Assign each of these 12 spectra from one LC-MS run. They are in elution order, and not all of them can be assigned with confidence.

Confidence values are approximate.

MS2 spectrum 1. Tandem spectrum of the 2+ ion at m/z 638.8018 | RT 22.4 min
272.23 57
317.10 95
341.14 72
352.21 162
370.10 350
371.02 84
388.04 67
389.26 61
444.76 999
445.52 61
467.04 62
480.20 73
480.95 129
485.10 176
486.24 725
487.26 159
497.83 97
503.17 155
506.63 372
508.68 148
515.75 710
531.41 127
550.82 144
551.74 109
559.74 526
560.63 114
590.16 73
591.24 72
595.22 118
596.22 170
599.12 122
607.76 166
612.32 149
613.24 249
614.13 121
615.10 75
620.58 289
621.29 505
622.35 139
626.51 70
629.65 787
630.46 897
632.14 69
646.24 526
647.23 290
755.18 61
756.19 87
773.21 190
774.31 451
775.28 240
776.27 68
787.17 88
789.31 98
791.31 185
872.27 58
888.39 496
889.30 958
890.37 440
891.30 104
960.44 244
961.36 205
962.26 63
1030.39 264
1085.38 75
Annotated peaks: 486.24 [y(4)], 646.24 [y(5)], 774.31 [y(6)], 889.30 [y(7)], 960.44 [y(8)], 480.95 [y(8)²⁺], 531.41 [y(9)²⁺], 559.74 [y(10)²⁺], 317.10 [b(4)], 388.04 [b(5)], 503.17 [b(6)], 791.31 [b(8)], 888.39 [b(9)], 872.27 [y(7)-NH3], 370.10 [b(5)-H2O], 485.10 [b(6)-H2O], 613.24 [b(7)-H2O], 773.21 [b(8)-H2O], 1085.38 [b(11)-NH3], 629.65 [parent-H2O²⁺], 371.02 [b(5)-H2O M+1], 487.26 [y(4) M+1], 614.13 [b(7)-H2O M+1], 647.23 [y(5) M+1], 775.28 [y(6) M+1], 890.37 [y(7) M+1]
Rank 1: GTGTAN[Deamidated]QC[Carbamidomethyl]PTIR
Assignment confidence: 90%
Could also be: GTGTANQ[Deamidated]C[Carbamidomethyl]PTIR (5%)
Positional isomers that this scan does not fully resolve.
Cleavages seen: 8 of 11; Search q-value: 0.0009; Residues the ladder does not order: G1-T2, T10-R12

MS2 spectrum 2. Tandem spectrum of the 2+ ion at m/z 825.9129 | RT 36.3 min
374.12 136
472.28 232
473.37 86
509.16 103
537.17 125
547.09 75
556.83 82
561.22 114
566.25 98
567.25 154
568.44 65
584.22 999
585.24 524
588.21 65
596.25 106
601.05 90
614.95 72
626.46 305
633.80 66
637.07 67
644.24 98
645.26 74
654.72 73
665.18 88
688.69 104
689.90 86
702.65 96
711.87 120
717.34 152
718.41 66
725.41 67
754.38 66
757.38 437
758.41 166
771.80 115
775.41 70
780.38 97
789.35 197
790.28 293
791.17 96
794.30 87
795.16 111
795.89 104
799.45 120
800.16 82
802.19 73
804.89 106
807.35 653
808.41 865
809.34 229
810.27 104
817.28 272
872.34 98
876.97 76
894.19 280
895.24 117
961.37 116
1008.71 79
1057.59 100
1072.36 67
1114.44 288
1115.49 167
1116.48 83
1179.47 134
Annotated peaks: 472.28 [y(4)], 757.38 [y(7)], 872.34 [y(8)], 1057.59 [y(10)], 1114.44 [y(11)], 626.46 [y(12)²⁺], 790.28 [y(15)²⁺], 537.17 [b(5)], 665.18 [b(7)], 894.19 [b(9)], 1179.47 [b(12)], 509.16 [a(5)], 566.25 [a(6)], 473.37 [y(4) M+1], 758.41 [y(7) M+1], 895.24 [b(9) M+1], 1115.49 [y(11) M+1]
Rank 1: AEQAHGANN[Deamidated]GLDIALR
Assignment confidence: 95%
Cleavages seen: 8 of 15; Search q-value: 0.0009; Residues the ladder does not order: E2-A4, G10-D12, I13-R16

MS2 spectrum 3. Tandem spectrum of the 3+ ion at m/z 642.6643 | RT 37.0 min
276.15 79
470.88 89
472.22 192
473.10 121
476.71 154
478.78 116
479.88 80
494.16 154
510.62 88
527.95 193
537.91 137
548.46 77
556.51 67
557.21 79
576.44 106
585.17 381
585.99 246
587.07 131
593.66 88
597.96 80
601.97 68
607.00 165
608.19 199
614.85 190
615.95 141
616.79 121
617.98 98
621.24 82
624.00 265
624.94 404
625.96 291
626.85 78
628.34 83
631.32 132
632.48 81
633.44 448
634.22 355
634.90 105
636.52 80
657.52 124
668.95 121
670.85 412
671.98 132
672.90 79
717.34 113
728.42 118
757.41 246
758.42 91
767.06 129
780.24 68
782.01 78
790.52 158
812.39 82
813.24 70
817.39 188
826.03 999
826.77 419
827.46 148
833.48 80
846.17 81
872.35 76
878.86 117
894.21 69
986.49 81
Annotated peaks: 472.22 [y(4)], 757.41 [y(7)], 872.35 [y(8)], 986.49 [y(9)], 790.52 [y(15)²⁺], 826.03 [y(16)²⁺], 276.15 [b(2)], 812.39 [b(7)], 470.88 [b(9)²⁺], 527.95 [b(10)²⁺], 585.17 [b(11)²⁺], 758.42 [y(7) M+1]
Rank 1: FKAEQAHGANN[Deamidated]GLDIALR
Assignment confidence: 95%
Cleavages seen: 7 of 17; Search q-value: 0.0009; Residues the ladder does not order: F1-K2, E4-H7, G8-A9, G12-D14, I15-R18

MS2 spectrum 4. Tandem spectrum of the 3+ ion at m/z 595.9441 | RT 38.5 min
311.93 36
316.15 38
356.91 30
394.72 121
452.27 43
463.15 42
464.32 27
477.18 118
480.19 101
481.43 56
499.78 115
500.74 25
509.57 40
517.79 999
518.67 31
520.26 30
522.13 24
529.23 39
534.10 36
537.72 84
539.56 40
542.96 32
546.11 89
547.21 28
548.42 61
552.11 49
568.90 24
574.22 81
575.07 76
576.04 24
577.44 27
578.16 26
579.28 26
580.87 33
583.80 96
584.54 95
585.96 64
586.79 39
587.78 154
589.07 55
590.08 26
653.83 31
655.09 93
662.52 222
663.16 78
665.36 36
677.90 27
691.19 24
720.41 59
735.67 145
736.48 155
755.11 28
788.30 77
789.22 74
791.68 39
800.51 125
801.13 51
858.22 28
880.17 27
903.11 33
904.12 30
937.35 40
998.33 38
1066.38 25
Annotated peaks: 477.18 [y(5)], 788.30 [y(8)], 394.72 [y(8)²⁺], 452.27 [y(9)²⁺], 662.52 [y(12)²⁺], 735.67 [y(13)²⁺], 800.51 [y(14)²⁺], 463.15 [b(4)], 998.33 [b(8)], 499.78 [b(8)²⁺], 548.42 [b(9)²⁺], 655.09 [b(11)²⁺], 574.22 [b(5)-H2O or y(6)-H2O]
Rank 1: ADEFEYKDPVDGSVSK
Assignment confidence: 99%
Cleavages seen: 7 of 15; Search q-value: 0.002; Residues the ladder does not order: A1-D2, E5-K7, V10-D11, G12-K16

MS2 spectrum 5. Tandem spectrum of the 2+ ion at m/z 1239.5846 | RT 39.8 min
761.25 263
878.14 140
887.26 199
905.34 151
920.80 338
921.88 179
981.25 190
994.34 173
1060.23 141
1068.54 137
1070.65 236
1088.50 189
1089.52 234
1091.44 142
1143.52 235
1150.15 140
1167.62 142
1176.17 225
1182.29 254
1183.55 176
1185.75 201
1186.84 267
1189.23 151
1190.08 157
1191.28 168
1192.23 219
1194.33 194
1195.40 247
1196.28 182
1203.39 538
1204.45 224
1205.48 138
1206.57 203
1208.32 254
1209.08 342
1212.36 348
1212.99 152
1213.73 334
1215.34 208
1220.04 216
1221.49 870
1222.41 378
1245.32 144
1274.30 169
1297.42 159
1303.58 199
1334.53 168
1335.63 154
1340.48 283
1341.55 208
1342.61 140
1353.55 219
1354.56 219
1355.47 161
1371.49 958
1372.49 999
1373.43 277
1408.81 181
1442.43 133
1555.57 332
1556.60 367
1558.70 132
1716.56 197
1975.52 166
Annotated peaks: 761.25 [y(6)], 1089.52 [y(9)], 1371.49 [y(13)], 1555.57 [y(15)], 920.80 [y(18)²⁺], 1716.56 [b(19)], 1203.39 [y(11) or b(13)], 1372.49 [y(13) M+1], 1556.60 [y(15) M+1]
Rank 1: GGSTGYDNAVALPAGGRGDEEDLQK picked at isotope +1
Assignment confidence: 50%
Could also be: GGSTGYDN[Deamidated]AVALPAGGRGDEEDLQK (5%); something unlisted (45%)
Either deamidation, or the instrument picked a heavier isotope.

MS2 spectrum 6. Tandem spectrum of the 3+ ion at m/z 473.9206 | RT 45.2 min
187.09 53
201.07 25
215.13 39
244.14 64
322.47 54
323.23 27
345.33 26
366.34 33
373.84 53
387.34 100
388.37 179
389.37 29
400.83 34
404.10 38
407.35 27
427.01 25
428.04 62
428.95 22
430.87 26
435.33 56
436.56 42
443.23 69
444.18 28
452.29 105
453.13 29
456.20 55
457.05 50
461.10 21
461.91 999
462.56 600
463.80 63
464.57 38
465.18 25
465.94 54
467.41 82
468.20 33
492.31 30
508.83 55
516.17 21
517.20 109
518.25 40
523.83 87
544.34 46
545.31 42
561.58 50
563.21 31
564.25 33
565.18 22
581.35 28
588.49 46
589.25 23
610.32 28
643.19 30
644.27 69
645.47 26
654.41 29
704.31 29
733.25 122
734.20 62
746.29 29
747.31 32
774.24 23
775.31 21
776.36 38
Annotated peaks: 404.10 [y(4)], 517.20 [y(5)], 776.36 [y(8)], 388.37 [y(8)²⁺], 644.27 [b(5)], 452.29 [b(8)²⁺], 518.25 [y(5) M+1]
Rank 1: KWDTISTAIAN[Deamidated]AK
Assignment confidence: 75%
Could also be: something unlisted (25%)

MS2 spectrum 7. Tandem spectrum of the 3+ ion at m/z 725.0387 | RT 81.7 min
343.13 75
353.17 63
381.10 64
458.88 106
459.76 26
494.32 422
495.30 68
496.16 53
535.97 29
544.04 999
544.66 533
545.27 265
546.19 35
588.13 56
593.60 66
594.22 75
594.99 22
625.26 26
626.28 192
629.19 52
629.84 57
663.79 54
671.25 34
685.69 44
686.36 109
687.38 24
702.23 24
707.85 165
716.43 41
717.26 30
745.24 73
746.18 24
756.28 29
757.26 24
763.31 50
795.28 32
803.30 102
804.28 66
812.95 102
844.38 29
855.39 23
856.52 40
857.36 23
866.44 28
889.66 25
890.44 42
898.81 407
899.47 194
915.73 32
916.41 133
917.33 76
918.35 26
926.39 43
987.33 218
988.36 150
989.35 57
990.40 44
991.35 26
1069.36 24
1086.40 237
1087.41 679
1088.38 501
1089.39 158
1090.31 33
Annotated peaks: 343.13 [y(3)], 671.25 [y(7)], 1087.41 [y(11)], 544.66 [y(11)²⁺], 629.19 [y(13)²⁺], 686.36 [y(14)²⁺], 803.30 [b(7)], 916.41 [b(8)], 458.88 [b(8)²⁺], 987.33 [b(9)], 494.32 [b(9)²⁺], 1086.40 [b(10)], 804.28 [b(7) M+1], 917.33 [b(8) M+1], 988.36 [b(9) M+1], 1088.38 [y(11) M+1]
Rank 1: VDC[Carbamidomethyl]PLFAIAVPGDFN[Deamidated]GGVPVK
Assignment confidence: 85%
Could also be: something unlisted (15%)
Cleavages seen: 6 of 20; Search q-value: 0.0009; Residues the ladder does not order: V1-A7, P11-F14, N15-V18, P19-K21

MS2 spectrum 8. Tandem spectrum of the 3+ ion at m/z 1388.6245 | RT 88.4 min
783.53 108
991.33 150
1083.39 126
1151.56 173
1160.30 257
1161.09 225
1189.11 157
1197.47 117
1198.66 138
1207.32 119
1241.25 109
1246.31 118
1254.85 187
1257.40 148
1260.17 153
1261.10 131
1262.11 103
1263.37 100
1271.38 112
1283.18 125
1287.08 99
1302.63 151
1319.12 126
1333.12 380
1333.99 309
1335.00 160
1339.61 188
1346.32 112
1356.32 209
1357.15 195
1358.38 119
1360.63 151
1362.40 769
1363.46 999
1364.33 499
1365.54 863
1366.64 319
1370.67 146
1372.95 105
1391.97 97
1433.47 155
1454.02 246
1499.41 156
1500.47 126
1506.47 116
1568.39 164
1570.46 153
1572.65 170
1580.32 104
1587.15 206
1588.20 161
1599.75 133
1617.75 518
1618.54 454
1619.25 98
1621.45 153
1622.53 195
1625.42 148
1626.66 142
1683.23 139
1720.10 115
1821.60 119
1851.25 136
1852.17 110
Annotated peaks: 991.33 [y(8)], 1151.56 [y(9)], 1363.46 [y(11)], 1622.53 [y(14)], 1254.85 [y(22)²⁺], 1333.12 [y(23)²⁺], 1454.02 [y(26)²⁺], 1568.39 [y(28)²⁺], 1160.30 [y(31)³⁺], 1821.60 [y(32)²⁺], 1257.40 [b(11)], 1083.39 [b(20)²⁺], 1271.38 [b(23)²⁺], 1365.54 [b(25)²⁺], 1506.47 [b(28)²⁺], 1587.15 [b(29)²⁺], 1197.47 [b(22)²⁺ or y(21)-H2O²⁺], 1364.33 [y(11) M+1]
Rank 1: GVFSMYDIDNDGAIRPADVEDLFSTAPDC[Carbamidomethyl]PWN[Deamidated]EGPYK picked at isotope +1
Assignment confidence: 65%
Could also be: something unlisted (35%)

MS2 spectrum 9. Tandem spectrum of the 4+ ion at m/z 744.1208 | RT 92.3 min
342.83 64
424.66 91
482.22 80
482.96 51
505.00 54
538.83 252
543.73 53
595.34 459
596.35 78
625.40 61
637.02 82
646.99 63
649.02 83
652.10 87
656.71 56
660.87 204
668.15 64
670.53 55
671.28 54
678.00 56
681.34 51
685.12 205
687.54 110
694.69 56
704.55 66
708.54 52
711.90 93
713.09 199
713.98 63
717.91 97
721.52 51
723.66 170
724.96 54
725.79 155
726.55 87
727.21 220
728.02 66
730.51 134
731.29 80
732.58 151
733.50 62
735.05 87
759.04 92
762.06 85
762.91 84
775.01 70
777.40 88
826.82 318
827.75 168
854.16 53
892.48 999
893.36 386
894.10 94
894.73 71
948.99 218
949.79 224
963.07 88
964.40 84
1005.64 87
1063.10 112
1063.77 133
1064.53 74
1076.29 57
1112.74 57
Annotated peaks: 713.09 [y(12)²⁺], 826.82 [y(14)²⁺], 892.48 [y(15)²⁺], 948.99 [y(16)²⁺], 1005.64 [y(17)²⁺], 1063.10 [y(18)²⁺], 1112.74 [y(19)²⁺], 424.66 [b(8)²⁺], 482.22 [b(9)²⁺], 538.83 [b(10)²⁺], 660.87 [b(12)²⁺], 725.79 [b(13)²⁺], 775.01 [b(14)²⁺], 595.34 [b(11)²⁺ or y(15)³⁺]
Rank 1: HNAEPEAVDLLMEVEDLDLLVEHVDK picked at isotope +1
Assignment confidence: 90%
Cleavages seen: 8 of 25; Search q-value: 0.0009; Residues the ladder does not order: H1-A7, E15-K26

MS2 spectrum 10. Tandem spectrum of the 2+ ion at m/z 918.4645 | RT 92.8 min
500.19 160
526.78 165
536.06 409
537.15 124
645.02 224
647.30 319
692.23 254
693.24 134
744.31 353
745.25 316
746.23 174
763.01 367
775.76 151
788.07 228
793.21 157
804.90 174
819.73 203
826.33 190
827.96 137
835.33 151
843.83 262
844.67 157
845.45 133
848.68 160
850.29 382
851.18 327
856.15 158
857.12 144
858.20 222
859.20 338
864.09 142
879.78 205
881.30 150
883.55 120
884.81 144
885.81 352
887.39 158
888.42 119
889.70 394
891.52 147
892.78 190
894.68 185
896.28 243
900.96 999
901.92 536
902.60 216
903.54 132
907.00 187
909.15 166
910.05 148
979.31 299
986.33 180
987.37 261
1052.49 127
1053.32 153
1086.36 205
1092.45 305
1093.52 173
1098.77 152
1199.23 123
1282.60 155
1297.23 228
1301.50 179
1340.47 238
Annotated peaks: 536.06 [y(4)], 692.23 [y(6)], 793.21 [y(7)], 850.29 [y(8)], 979.31 [y(9)], 1092.45 [y(10)], 645.02 [b(6)], 744.31 [b(7)], 986.33 [b(9)], 537.15 [y(4) M+1], 693.24 [y(6) M+1], 1093.52 [y(10) M+1]
Rank 1: DMGIDLVIEGTGVFVDR
Assignment confidence: 70%
Could also be: something unlisted (30%)

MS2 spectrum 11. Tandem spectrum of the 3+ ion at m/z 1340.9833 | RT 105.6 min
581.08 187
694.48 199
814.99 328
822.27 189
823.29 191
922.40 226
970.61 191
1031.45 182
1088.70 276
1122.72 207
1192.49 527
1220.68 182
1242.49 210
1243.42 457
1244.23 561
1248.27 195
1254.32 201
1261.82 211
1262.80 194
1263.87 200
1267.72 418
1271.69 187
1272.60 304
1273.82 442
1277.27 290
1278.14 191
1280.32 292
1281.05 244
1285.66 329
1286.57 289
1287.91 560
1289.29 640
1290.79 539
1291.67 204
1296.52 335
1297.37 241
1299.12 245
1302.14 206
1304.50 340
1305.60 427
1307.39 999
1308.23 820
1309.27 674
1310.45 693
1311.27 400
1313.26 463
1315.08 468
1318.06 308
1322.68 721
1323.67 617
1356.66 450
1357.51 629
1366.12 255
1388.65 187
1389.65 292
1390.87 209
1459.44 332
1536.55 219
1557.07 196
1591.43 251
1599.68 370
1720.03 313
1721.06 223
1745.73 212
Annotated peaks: 581.08 [y(5)], 694.48 [y(6)], 822.27 [y(7)], 1192.49 [y(11)], 1388.65 [y(13)], 1031.45 [y(19)²⁺], 1242.49 [y(23)²⁺], 1356.66 [y(25)²⁺], 1745.73 [b(17)], 1599.68 [b(31)²⁺], 1720.03 [b(33)²⁺], 1299.12 [y(24)-H2O²⁺], 970.61 [b(19)-H2O²⁺], 1307.39 [b(13) or b(25)-H2O²⁺]
Rank 1: QASLMSDADSDSVPMPIVLIDQDSDPVASIVQLSFGDR picked at isotope +2
Assignment confidence: 90%
Cleavages seen: 9 of 37; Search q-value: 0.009; Residues the ladder does not order: Q1-V13, P14-M15, P16-I17, V18-L19, I20-D25, P26-V27, A28-V31, S34-R38

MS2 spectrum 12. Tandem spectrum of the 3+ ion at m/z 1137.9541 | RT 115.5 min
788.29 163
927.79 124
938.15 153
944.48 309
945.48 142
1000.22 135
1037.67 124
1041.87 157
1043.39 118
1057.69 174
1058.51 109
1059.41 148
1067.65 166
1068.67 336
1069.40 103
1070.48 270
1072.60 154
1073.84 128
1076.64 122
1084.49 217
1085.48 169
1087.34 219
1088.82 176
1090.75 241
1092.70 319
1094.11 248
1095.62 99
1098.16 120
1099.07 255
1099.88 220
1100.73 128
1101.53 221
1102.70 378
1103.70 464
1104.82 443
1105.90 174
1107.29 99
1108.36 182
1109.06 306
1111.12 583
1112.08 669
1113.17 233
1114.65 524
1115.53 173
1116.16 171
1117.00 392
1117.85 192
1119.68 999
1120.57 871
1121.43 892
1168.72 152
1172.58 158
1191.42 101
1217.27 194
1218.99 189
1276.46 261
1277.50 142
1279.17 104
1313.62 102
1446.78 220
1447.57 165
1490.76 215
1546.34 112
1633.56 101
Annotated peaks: 788.29 [y(8)], 944.48 [y(10)], 1057.69 [y(11)], 1103.70 [y(24)²⁺], 1217.27 [y(27)²⁺], 1276.46 [b(13)], 1121.43 [b(24)²⁺], 1446.78 [b(31)²⁺], 1112.08 [b(24)-H2O²⁺], 1168.72 [b(25)-H2O²⁺], 945.48 [y(10) M+1], 1058.51 [y(11) M+1], 1277.50 [b(13) M+1]
Rank 1: EIETAAESFGLGAPAQAGLVAGAELLGVVVASSVVK picked at isotope +1
Assignment confidence: 60%
Could also be: something unlisted (40%)

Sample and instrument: The digest was prepared with trypsin. The spectra were recorded with CID fragmentation. The fragment scans are low resolution (about ±0.5 m/z).